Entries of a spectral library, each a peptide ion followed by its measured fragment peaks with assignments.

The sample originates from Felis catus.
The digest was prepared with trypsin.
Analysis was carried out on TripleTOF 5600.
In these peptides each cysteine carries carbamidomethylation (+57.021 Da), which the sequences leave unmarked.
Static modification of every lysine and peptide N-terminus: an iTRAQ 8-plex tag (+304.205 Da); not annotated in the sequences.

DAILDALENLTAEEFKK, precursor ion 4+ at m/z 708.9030
110.070	5	?
139.088	6	?
141.092	6	?
145.098	9	?
147.108	6	?
149.114	6	?
157.133	5	?
183.111	5	?
200.139	6	?
201.182	22	?
203.183	13	?
205.189	14	?
215.138	6	internal LT
219.191	16	?
223.200	8	?
226.081	6	?
229.115	20	?
243.130	5	?
244.089	8	?
300.150	5	?
305.209	20	?
311.179	6	?
342.204	7	internal ILD
376.246	8	?
388.279	6	?
420.236	40	b_1
447.289	9	?
451.314	31	y_1
452.255	7	?
463.278	7	a_2
491.272	83	b_2
515.848	7	y_3^2+
576.351	12	?
578.328	7	?
580.372	5	y_4^2+
604.360	100	b_3
605.339	8	?
680.390	6	?
680.411	7	y_6^2+
717.427	14	?
717.435	9	?
717.449	16	b_4
763.402	8	?
832.430	18	?
832.463	72	?
832.469	6	b_5
832.489	29	?
903.464	15	?
903.503	55	b_6
903.530	40	?
903.565	7	?
904.485	17	?
909.486	6	?
1016.580	13	b_7
1016.615	6	?
1055.618	5	?
1145.639	9	b_8
1156.625	7	?
1156.683	8	?
1288.782	7	y_5
1460.797	7	?
1460.846	15	y_7
1460.884	11	?
1687.999	6	y_9
Reliability: 99%

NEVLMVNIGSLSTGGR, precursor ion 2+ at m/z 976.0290
141.096	1	?
143.108	2	?
145.101	2	?
147.110	1	?
175.117	2	y_1
201.183	4	?
203.182	2	?
205.192	2	?
219.193	3	?
221.193	1	?
259.093	1	?
269.125	1	?
305.210	2	tag ion
404.275	3	?
419.250	10	b_1
439.228	1	?
451.312	1	?
477.238	1	y_5
520.296	2	a_2
520.311	2	?
548.295	8	b_2
548.371	8	?
590.329	1	y_6
619.368	2	a_3
630.367	2	?
647.330	3	?
647.363	10	b_3
734.356	2	?
734.380	3	y_8
734.403	2	?
760.413	2	?
760.447	10	b_4
847.460	1	y_9
891.472	4	?
891.497	3	b_5
891.516	2	?
961.476	3	?
961.507	6	y_10
961.535	3	?
967.506	3	precursor-NH3^2+
967.538	2	?
990.531	2	?
990.554	2	b_6
990.578	1	?
1059.610	4	?
1059.651	4	?
1060.544	4	?
1060.576	4	y_11
1060.597	2	?
1104.599	2	b_7
1191.562	3	?
1191.615	8	y_12
1191.656	2	?
1192.585	1	?
1192.636	3	?
1217.684	1	b_8
1304.666	6	?
1304.706	7	y_13
1304.745	3	?
1305.730	1	?
1403.717	3	?
1403.746	4	y_14
1403.795	3	?
1951.063	100	precursor
Reliability: 99%

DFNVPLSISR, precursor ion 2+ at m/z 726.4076
143.109	2	?
145.106	3	?
147.111	2	?
149.117	2	?
158.094	2	y_1-NH3
175.120	9	y_1
183.150	2	?
201.184	6	?
203.183	3	?
205.191	4	?
211.145	2	?
219.194	3	?
221.197	2	?
223.202	2	?
245.127	4	y_2-NH3
262.152	2	y_2
280.165	4	internal PLS-H2O
298.177	4	internal PLS
305.211	2	tag ion
393.250	2	?
420.238	27	b_1
462.269	2	y_4
539.310	2	a_2
567.282	2	?
567.306	4	b_2
614.290	5	?
655.355	2	?
655.382	5	y_6-NH3
672.382	5	?
672.404	20	y_6
673.421	3	?
681.349	21	b_3
752.424	6	a_4
771.452	3	?
771.481	3	y_7
780.383	2	?
780.413	18	b_4
885.489	4	?
885.524	6	y_8
1014.564	2	y_9-H2O
1032.582	37	y_9
1033.614	3	?
1130.562	2	?
1130.598	3	?
1147.576	10	?
1147.614	49	?
1148.656	3	?
1231.600	2	?
1233.576	2	?
1233.604	2	?
1233.629	3	?
1233.658	2	?
1286.688	2	?
1303.670	5	?
1303.726	2	?
1304.705	2	?
1305.698	5	?
1305.754	2	?
1307.689	4	?
1307.733	4	?
1309.658	2	?
1309.718	4	?
1433.803	6	?
1451.816	100	precursor
Reliability: 99%

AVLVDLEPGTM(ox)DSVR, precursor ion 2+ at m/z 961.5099
136.075	3	?
139.088	5	?
143.111	4	?
145.100	4	?
145.110	6	?
175.119	10	y_1
201.183	10	?
203.184	5	?
219.195	6	?
221.196	4	?
305.214	5	tag ion
361.218	7	y_3
361.232	5	?
375.242	5	?
376.246	40	b_1
419.239	4	?
420.243	4	?
447.322	7	a_2
475.316	30	b_2
533.271	7	?
588.378	7	?
588.407	21	b_3
633.347	6	?
687.460	5	?
687.480	6	b_4
748.358	4	?
802.487	14	b_5
802.511	5	?
814.398	16	?
815.434	5	?
878.360	5	?
878.389	5	?
878.413	11	y_8
915.579	4	b_6
915.600	5	?
929.478	3	?
929.536	9	?
952.449	3	?
952.507	4	precursor-H2O^2+
952.989	4	precursor-NH3^2+
1044.601	4	?
1044.645	7	b_7
1045.615	7	?
1056.488	7	?
1056.551	7	?
1120.488	4	?
1171.530	8	?
1171.577	5	?
1171.610	4	?
1270.601	5	?
1271.651	6	?
1335.633	4	?
1383.638	3	?
1383.676	6	?
1383.698	9	?
1384.745	5	?
1447.679	7	?
1482.718	6	?
1482.787	4	y_14-CH4SO
1482.829	5	?
1483.766	5	?
1504.885	4	?
1858.016	42	?
1922.004	100	?
Reliability: 95%

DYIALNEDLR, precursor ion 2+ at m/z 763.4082
141.095	2	?
143.102	5	?
145.110	4	?
149.118	2	?
158.091	2	y_1-NH3
175.119	11	y_1
201.185	8	?
203.186	4	?
205.191	5	?
219.195	7	?
221.195	3	?
223.201	3	?
271.180	2	y_2-NH3
288.203	30	y_2
305.209	4	?
322.239	2	?
400.193	5	?
420.236	29	b_1
422.242	2	?
434.248	3	?
451.313	3	?
538.350	4	?
555.292	3	?
583.303	7	b_2
632.319	2	?
650.348	3	?
668.398	2	a_3
696.372	5	?
696.402	3	?
759.379	2	?
759.415	2	?
767.415	7	b_4
830.416	2	?
830.454	4	?
853.469	4	?
894.518	2	?
982.510	3	?
1035.577	2	?
1104.632	3	?
1105.598	3	b_7-H2O
1106.553	7	b_7-NH3
1106.595	15	y_9
1106.632	5	?
1221.502	3	?
1221.533	2	?
1221.565	3	?
1221.604	21	b_8-NH3
1221.655	9	?
1222.549	4	?
1222.635	11	?
1222.677	3	?
1223.569	4	?
1238.636	5	b_8
1307.597	2	?
1307.646	2	?
1377.751	3	?
1379.723	3	?
1381.678	3	?
1381.751	3	?
1382.720	5	?
1383.676	3	?
1523.858	3	?
1525.698	4	?
1525.828	100	?
Reliability: 99%

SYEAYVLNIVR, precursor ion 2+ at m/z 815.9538
136.076	12	immonium Y
139.086	3	?
143.103	6	?
145.109	3	?
147.110	3	?
158.092	3	y_1-NH3
175.119	23	y_1
201.183	12	?
203.184	6	?
205.190	6	?
219.195	6	?
228.134	6	?
251.102	5	?
257.160	5	y_2-NH3
305.209	4	tag ion
364.150	4	internal YEA
374.231	13	?
376.246	12	?
380.148	4	?
392.241	15	b_1
451.182	4	?
484.289	4	y_4-NH3
501.318	5	y_4
527.309	4	a_2
555.303	5	b_2
596.239	3	?
614.393	7	y_5
684.342	11	b_3
684.372	4	?
713.467	6	y_6
755.385	14	b_4
791.369	3	?
876.528	9	y_7
890.434	4	?
890.467	4	?
918.414	6	?
918.455	17	b_5
947.566	23	y_8
1017.512	11	b_6
1076.582	5	?
1076.616	10	y_9
1094.536	5	?
1130.589	4	b_7
1239.660	8	y_10
1239.695	9	?
1239.717	7	?
1240.647	4	?
1240.680	7	?
1244.608	4	?
1308.663	4	?
1326.695	100	?
1326.738	16	?
1327.665	10	?
1412.746	4	?
1467.788	4	?
1482.773	4	?
1482.818	4	?
1484.775	5	?
1484.820	4	?
1484.852	3	?
1486.813	6	?
1488.791	3	?
1488.830	3	?
1630.900	77	precursor
Reliability: 99%